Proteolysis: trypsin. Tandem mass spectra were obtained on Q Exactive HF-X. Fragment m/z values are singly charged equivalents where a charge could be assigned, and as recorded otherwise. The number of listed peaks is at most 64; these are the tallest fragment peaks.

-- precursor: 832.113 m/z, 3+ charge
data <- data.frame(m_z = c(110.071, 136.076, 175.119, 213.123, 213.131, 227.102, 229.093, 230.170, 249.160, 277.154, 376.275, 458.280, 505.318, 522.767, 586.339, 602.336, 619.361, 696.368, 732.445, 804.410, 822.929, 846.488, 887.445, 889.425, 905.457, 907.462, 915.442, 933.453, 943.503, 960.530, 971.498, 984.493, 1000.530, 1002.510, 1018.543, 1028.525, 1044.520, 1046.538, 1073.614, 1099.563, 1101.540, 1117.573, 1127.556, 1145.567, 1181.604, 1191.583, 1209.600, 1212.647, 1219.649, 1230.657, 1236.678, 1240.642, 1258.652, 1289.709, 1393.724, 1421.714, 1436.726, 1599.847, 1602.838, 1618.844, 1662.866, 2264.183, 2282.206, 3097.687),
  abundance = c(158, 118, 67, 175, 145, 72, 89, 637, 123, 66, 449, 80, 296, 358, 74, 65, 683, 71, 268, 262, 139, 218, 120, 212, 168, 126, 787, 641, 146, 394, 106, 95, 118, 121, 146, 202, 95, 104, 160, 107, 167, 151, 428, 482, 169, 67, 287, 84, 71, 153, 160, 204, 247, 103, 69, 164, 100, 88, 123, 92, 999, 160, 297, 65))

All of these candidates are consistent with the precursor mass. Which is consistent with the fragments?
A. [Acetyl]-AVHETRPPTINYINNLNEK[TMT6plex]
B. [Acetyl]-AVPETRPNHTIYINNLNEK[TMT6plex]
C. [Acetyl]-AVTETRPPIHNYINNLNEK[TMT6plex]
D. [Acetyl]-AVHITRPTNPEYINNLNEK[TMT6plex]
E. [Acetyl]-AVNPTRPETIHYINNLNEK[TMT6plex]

[Acetyl]-AVPETRPNHTIYINNLNEK[TMT6plex], listed as B.

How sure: 99%
Assignments:
110.071: imm. H
136.076: imm. Y
213.123: b2
227.102: PE internal
229.093: NN internal
230.170: tag ion
249.160: IY-28 internal
277.154: IY internal
376.275: y1
505.318: y2
522.767: b9^2+
602.336: y3-17
619.361: y3
696.368: b6
732.445: y4
846.488: y5
907.462: b8
943.503: y6-17
960.530: y6
1044.520: b9
1073.614: y7
1117.573: a10
1127.556: b10-18
1145.567: b10
1219.649: y8-17
1230.657: a11
1236.678: y8
1240.642: b11-18
1258.652: b11
1393.724: a12
1421.714: b12
2264.183: y17-18
2282.206: y17